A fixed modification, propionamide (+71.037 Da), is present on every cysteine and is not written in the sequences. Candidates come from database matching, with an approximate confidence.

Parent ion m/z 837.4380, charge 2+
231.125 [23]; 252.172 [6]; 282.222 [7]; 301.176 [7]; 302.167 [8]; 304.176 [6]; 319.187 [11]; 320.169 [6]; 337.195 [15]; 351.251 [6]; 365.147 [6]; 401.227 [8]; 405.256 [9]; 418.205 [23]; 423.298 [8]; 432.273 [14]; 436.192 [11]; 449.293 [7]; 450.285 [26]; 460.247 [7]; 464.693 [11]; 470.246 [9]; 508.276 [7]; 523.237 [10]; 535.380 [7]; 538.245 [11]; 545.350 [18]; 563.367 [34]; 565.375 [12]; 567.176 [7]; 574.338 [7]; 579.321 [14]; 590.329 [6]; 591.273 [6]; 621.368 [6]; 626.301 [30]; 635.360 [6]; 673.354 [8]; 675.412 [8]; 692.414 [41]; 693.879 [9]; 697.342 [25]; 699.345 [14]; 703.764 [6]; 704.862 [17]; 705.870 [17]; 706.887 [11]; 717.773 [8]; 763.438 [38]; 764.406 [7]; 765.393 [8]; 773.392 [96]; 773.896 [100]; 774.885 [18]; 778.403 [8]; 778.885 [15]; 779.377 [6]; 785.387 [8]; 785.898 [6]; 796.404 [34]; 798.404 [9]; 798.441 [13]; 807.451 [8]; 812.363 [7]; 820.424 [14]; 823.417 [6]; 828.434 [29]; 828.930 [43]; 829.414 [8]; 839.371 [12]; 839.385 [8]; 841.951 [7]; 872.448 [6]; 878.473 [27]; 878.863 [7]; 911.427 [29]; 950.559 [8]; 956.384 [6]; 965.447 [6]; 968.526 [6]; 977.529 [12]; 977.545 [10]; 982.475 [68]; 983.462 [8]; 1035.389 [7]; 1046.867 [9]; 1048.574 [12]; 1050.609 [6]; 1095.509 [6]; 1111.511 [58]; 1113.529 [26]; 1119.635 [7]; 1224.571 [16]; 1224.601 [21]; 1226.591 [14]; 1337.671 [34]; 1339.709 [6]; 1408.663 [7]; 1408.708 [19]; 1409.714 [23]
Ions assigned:
b3-18 319.187
b3-17 320.169
b3 337.195
y3 418.205
b4-18 432.273
b4 450.285
y4-17 538.245
b5-18 545.350
b5 563.367
y5 626.301
b6 692.414
y6 697.342
y13^2 704.862
b7 763.438
y14^2 773.392
y14^2 iso1 773.896
y7-18 778.403
y7-17 779.377
y7 796.404
prec-18^2 828.434
prec-17^2 828.930
b8 878.473
y8 911.427
y9-17 965.447
b9 977.545
y9 982.475
b10 1048.574
y10 1111.511
b11 1119.635
y11 1224.601
y12 1337.671
y13 1408.708
y13 iso1 1409.714
Interpretation: KHALLEADVAAHQDR
Confidence in the match: 99%
PTMs: none | Elemental formula: C71H116N24O23 | Theoretical neutral mass: 1672.8645 Da | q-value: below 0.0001 | Precursor neutral mass: 1672.861 Da

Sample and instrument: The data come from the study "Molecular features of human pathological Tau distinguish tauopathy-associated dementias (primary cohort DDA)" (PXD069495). Sample: Homo sapiens. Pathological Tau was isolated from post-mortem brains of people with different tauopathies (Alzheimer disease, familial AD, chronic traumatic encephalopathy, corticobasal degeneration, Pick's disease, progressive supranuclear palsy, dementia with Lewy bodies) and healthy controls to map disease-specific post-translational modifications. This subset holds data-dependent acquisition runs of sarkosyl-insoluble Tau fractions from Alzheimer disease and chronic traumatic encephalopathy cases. Recorded for this sample: material: cerebral cortex; clinical group: Alzheimer disease; extract: sarkosyl-insoluble fraction. Digestion of the proteins employed trypsin. Source instrument: timsTOF Pro.